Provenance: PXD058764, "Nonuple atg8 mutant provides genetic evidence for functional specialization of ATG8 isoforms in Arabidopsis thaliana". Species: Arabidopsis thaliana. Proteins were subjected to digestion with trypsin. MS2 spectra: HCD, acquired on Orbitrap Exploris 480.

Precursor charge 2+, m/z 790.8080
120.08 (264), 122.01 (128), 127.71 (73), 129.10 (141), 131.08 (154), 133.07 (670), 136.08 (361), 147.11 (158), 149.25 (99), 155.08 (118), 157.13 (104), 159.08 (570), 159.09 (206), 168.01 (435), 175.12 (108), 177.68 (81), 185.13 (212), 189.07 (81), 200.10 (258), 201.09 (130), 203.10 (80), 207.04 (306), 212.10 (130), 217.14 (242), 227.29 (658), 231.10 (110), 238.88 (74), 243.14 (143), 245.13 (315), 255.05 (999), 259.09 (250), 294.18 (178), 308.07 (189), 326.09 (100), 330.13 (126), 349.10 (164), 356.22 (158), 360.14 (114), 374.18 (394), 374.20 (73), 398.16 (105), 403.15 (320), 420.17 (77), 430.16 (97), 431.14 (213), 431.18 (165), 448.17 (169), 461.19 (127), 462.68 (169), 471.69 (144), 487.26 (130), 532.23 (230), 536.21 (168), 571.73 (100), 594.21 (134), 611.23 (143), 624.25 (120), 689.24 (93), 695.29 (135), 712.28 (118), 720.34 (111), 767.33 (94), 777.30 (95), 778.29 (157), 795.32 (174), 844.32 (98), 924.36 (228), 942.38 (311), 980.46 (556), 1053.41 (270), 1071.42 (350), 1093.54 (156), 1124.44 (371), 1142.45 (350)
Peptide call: QAC(mmts)VYTTEEAIASC(mmts) [secure, 99%]
Chemical formula: C63H101N15O24S4
Theoretical neutral mass: 1579.6027 Da
Mass error: -0.8 ppm
Peptide ends: one end was not made by the enzyme
Stretches of unproven order: Q1-A2, T7-E8
Interpreted peaks: 136.08 Y immonium, 168.01 y1, 200.10 b2, 255.05 y2, 308.07 y3-H2O, 326.09 y3, 330.13 EEA internal, 349.10 b3, 360.14 TEE internal, 430.16 b4-H2O, 431.14 b4-NH3, 431.18 TEEA internal, 448.17 b4, 461.19 TTEE internal, 594.21 b5-NH3, 611.23 b5, 712.28 b6, 795.32 b7-H2O, 924.36 b8-H2O, 942.38 b8, 1053.41 b9-H2O, 1071.42 b9, 1124.44 b10-H2O, 1142.45 b10